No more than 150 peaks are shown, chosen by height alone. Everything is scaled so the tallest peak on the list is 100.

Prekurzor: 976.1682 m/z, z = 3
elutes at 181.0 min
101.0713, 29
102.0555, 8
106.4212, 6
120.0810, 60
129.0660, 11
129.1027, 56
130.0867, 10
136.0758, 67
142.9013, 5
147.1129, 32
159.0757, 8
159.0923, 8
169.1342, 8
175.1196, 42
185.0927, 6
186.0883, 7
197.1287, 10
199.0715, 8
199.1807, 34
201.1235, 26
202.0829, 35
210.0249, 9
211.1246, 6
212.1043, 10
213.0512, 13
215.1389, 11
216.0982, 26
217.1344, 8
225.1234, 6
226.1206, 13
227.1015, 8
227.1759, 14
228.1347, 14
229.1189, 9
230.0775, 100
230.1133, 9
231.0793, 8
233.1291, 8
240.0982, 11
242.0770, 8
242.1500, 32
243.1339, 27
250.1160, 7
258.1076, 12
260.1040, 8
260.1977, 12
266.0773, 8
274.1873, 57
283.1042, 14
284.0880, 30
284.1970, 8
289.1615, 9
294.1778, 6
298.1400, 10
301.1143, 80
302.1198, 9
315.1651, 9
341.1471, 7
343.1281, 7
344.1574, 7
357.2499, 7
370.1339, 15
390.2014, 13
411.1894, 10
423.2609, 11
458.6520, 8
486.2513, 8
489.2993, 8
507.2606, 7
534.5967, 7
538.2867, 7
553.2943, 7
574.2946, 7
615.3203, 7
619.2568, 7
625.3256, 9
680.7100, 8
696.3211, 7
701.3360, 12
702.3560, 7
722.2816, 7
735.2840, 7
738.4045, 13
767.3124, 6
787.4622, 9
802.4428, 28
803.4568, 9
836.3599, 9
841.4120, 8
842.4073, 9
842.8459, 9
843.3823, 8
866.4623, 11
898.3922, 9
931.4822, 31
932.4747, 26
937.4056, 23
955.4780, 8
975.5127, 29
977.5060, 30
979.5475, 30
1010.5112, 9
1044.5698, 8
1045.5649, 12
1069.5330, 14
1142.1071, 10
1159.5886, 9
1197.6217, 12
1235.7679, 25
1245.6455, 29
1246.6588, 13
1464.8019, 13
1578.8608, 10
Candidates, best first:
1) NDASQQTNYGVAVLDKEIIQLSDYLK at M+1	fairly confident, 90%
Elemental formula: C128H205N33O45
Calculated mass: 2924.4767 Da
Backbone bonds with an ion: 11 of 25
Source protein: TRAF3-interacting JNK-activating modulator (TRAF3IP3, Q9Y228)
Species: Homo sapiens
Annotation:
230.0775,b2
301.1143,b3
136.0758,Imm-Y
129.1027,y1-H2O
202.0829,a2
147.1129,y1
284.0880,b3-NH3
979.5475,y8
101.0713,Imm-Q
370.1339,b4-H2O
228.1347,internal GVA
283.1042,b3-H2O
738.4045,y6
213.0512,b2-NH3
1464.8019,y12
260.1977,y2
866.4623,y7
423.2609,y3
130.0867,y1-NH3
625.3256,y5
302.1198,b3 iso1
231.0793,b2 iso1
284.1970,internal AVL
102.0555,Imm-E
538.2867,y4
344.1574,internal SQQ

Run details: The biological material was derived from Homo sapiens. Sample details: material: purified centrosomes; extract: centrosome fraction; method: nanoLC-MS/MS, Q Exactive. Digestion of the proteins employed trypsin. The data were collected using HCD fragmentation.